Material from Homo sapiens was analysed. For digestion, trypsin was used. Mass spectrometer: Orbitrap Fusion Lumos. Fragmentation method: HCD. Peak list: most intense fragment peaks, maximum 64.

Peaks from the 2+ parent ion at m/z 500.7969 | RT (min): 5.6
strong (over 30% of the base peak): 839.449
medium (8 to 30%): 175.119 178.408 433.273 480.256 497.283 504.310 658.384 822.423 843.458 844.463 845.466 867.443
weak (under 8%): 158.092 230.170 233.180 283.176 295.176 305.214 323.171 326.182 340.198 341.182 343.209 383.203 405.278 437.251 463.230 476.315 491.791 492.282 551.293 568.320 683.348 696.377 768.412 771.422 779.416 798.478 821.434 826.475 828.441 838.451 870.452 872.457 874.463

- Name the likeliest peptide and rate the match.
  - (+304.21)-QAPGPAR | very likely

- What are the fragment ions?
  y1-NH3 = 158.092, y1 = 175.119, whole tag = 305.214, int APGP = 323.171, y3-NH3 = 326.182, y3 = 343.209, y4-NH3 = 383.203, a1 = 405.278, b1 = 433.273, a2 = 476.315, y5-NH3 = 480.256, precursor-H2O++ = 491.791, precursor-NH3++ = 492.282, y5 = 497.283, b2 = 504.310, y6-NH3 = 551.293, y6 = 568.320, b4 = 658.384, a6 = 798.478, b6 = 826.475

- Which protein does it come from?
  Keratin, type I cytoskeletal 17 (KRT17, Q04695), residues 123 to 129.

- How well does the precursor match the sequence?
  With a calculated m/z of 500.7966, the error comes to +0.6 ppm.